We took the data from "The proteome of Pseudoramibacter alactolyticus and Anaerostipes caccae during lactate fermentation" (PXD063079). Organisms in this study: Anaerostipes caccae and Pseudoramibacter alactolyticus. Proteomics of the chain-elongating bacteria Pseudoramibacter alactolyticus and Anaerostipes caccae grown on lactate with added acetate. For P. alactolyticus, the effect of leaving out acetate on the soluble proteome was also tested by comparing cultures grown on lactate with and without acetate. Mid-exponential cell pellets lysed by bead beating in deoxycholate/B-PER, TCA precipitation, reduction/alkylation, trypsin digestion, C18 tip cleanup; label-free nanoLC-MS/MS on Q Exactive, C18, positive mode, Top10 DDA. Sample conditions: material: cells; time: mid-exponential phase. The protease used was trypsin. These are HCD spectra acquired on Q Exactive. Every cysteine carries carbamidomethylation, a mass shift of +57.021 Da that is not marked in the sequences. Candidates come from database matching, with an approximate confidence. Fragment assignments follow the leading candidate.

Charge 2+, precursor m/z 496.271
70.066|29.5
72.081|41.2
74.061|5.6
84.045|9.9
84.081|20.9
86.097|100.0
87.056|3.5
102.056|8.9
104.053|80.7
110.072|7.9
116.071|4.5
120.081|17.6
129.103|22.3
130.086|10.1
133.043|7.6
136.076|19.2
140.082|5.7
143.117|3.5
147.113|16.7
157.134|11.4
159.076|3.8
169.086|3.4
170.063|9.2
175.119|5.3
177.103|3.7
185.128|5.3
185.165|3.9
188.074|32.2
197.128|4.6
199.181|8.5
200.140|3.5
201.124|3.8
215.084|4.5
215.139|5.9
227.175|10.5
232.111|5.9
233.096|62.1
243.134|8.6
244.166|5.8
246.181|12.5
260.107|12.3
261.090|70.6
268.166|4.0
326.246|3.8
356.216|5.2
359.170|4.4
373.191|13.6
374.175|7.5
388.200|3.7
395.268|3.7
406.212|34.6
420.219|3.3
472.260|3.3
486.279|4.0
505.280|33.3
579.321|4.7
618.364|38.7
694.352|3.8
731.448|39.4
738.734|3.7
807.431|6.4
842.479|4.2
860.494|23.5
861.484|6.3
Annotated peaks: 86.097 [imm. L/I], 104.053 [imm. M], 261.090 [b2], 233.096 [a2], 72.081 [imm. V], 731.448 [y6], 618.364 [y5], 406.212 [y3], 505.280 [y4], 860.494 [y7], 129.103 [y1-H2O], 84.081 [imm. K-NH3], 147.113 [y1], 373.191 [internal LVC], 246.181 [y2], 260.107 [internal VC], 227.175 [internal IL], 130.086 [y1-NH3], 84.045 [imm. E-H2O], 102.056 [imm. E], 243.134 [internal EI], 199.181 [internal IL-CO], 133.043 [imm. C(cam)], 374.175 [b3], 215.139 [internal EI-CO], 232.111 [internal VC-CO], 356.216 [internal EIL], 842.479 [y7-H2O], 326.246 [internal ILV], 388.200 [y3-H2O], 472.260 [internal LVCV]
Candidates, best first:
* MEILVCVK | confident
Mods: only the fixed ones; Molecular formula: C43H78N10O12S2; Bonds covered: 7 of 7; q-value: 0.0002; From protein: Electron transfer flavoprotein small subunit (etfB, B0MCQ5); Order not shown by the fragments: none